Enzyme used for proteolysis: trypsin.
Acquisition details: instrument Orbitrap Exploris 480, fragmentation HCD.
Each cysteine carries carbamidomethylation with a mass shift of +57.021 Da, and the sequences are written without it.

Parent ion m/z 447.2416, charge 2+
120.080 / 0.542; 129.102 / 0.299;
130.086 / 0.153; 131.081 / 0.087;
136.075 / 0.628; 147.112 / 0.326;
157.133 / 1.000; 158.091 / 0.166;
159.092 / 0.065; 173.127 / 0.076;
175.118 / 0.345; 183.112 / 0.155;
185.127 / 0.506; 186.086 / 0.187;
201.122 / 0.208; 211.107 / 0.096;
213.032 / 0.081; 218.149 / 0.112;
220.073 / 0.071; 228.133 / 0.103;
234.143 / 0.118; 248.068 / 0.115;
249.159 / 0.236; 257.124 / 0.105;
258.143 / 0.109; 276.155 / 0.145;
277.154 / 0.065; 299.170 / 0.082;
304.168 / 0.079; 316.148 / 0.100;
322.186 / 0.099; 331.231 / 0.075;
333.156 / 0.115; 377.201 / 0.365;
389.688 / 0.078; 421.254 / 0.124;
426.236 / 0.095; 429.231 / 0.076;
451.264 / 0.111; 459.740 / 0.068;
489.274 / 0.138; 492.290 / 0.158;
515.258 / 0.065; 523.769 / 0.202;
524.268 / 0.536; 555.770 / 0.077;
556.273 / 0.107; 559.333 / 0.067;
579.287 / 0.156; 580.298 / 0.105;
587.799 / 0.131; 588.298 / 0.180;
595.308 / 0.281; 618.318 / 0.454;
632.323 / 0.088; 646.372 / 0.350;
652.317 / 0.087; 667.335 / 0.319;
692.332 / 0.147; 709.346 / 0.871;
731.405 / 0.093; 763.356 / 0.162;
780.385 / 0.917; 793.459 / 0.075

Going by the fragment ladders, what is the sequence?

A precursor at m/z 447.2416 with charge 2+ means a neutral mass of 892.469 Da.

The y ions, taken from the C-terminus, build up from water plus a proton (19.018):
y1 147.112: +128.094 = K
y2 276.155: +129.043 = E
y3 377.201: +101.046 = T
y4 524.268: +147.067 = F
y5 595.308: +71.040 = A
y6 709.346: +114.038 = N
y7 780.385: +71.039 = A
From: last y ion; to: whole peptide (MH+); difference: 113.09 = L/I

The b series is read from the N-terminus and starts from a proton (1.007):
b2 185.127: +184.120 = perhaps A + L/I (order unknown)
b3 299.170: +114.043 = N
b? 618.318: +319.148 = perhaps R + Y (order unknown)
What remains between the final b ion and the whole peptide (MH+, less water)? 257.15 = perhaps E + K, or R + T (order unknown)

So the match is LANAFTEK, and its mass works out to 892.465 Da. The masses do not tell L from I, so that choice is not read from the ladders.

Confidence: 0.99
Explained peaks: y1+ 147.112 | y2+ 276.155 | y3+ 377.201 | y4+ 524.268 | y5+ 595.308 | y6+ 709.346 | y7+ 780.385 | b2+ 185.127 | b3+ 299.170 | b6+ 618.318 | y1-H2O+ 129.102 | y1-NH3+ 130.086 | y2-H2O+ 258.143 | y7-NH3+ 763.356 | a2+ 157.133 | internal AN-CO 158.091 | internal AN 186.086 | internal ANA 257.124 | internal NAF 333.156 | imm. F 120.080